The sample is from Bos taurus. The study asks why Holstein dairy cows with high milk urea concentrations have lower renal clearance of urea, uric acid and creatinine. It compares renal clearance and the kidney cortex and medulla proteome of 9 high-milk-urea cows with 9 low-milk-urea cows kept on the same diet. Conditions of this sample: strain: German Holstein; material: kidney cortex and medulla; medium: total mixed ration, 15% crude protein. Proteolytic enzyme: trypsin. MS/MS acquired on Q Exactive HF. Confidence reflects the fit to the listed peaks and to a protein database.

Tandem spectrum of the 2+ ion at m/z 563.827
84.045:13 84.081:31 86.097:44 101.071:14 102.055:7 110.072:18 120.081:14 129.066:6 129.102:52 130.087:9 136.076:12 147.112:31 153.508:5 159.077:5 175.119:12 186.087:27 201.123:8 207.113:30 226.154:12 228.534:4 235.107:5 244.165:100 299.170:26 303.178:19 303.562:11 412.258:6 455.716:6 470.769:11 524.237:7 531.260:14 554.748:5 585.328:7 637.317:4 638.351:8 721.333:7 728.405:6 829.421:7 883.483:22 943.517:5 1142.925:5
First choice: GQIIKDIDPK
Probability correct: 98%
Elemental formula: C50H87N13O16
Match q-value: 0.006
From protein: Na(+)/H(+) exchange regulatory cofactor NHE-RF3 (PDZK1, Q3T0X8)
Residues: 264-273
Explained peaks: imm(Q-NH3) (84.045), imm(K-NH3) (84.081), imm(L/I) (86.097), imm(Q) (101.071), y1-H2O (129.102), y1-NH3 (130.087), y1 (147.112), b2 (186.087), y2-H2O (226.154), y2 (244.165), b3 (299.170), b4 (412.258), b6-NH3 (638.351), b8 (883.483)